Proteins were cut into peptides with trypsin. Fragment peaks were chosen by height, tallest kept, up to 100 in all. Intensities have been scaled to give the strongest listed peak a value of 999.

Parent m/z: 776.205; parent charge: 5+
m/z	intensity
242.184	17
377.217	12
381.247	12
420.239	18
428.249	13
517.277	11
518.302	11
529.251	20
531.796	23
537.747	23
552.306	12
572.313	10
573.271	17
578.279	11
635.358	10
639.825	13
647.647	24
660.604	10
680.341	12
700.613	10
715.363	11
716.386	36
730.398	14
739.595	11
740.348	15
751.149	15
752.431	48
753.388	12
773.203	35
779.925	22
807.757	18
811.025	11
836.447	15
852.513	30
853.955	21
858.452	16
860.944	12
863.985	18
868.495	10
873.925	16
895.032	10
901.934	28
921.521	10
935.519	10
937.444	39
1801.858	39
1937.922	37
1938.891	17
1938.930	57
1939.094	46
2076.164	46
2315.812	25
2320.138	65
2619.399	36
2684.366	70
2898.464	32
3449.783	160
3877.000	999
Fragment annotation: 420.239 y4, 937.444 y9, 537.747 y10++, 573.271 y11++, 1801.858 y18, 1938.930 y19, 2684.366 y26, 2898.464 y28, 3449.783 y33, 428.249 b4, 752.431 b7, 730.398 b13++, 779.925 b14++, 863.985 b16++, 1939.094 b18, 2076.164 b19, 2619.399 b25, 531.796 b10-H2O++, 3877.000 prec, 381.247 VPAI internal
Rank 1: DALKPNLVQTLEHVPAIVHGGPFANIAHGC[Carbamidomethyl]NSVTATK, fairly confident, 90%
Formula: C171H274N50O51S | Measured neutral mass: 3875.989 Da | Order not fixed by the main ion series: D1-K4, P5-L7, V8-Q9, T10-L11, E12-H13, P15-A16, I17-V18, G20-N25, G29-V33, T34-K37